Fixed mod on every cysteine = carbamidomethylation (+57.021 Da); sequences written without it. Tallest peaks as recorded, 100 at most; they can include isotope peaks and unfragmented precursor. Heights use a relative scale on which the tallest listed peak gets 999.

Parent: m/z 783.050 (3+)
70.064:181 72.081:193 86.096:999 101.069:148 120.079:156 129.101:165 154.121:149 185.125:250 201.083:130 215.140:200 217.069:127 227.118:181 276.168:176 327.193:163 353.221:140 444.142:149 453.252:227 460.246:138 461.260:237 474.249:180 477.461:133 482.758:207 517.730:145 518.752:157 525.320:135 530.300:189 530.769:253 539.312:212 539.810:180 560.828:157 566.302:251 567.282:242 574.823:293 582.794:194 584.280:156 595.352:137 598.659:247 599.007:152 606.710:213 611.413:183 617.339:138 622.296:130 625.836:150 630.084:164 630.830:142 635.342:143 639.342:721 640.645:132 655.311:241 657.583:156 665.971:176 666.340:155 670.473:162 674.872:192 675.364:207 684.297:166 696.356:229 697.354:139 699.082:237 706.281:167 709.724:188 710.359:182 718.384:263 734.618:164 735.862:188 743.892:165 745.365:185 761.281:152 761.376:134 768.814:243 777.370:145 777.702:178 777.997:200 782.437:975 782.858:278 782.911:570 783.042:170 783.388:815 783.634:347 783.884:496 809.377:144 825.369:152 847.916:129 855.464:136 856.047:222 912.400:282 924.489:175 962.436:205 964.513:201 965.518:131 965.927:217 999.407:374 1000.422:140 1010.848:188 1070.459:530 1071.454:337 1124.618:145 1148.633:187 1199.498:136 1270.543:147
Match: none found
Neutral mass: 2346.128 Da

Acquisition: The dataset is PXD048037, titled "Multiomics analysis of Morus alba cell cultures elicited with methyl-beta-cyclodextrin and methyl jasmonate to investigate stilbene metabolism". The biological source of the sample is Morus alba. Sample conditions: material: suspension culture cells; extract: total protein, phenol extraction, tryptic digest. enzyme=trypsin. Fragmentation: CID; instrument: 6550 iFunnel Q-TOF LC/MS.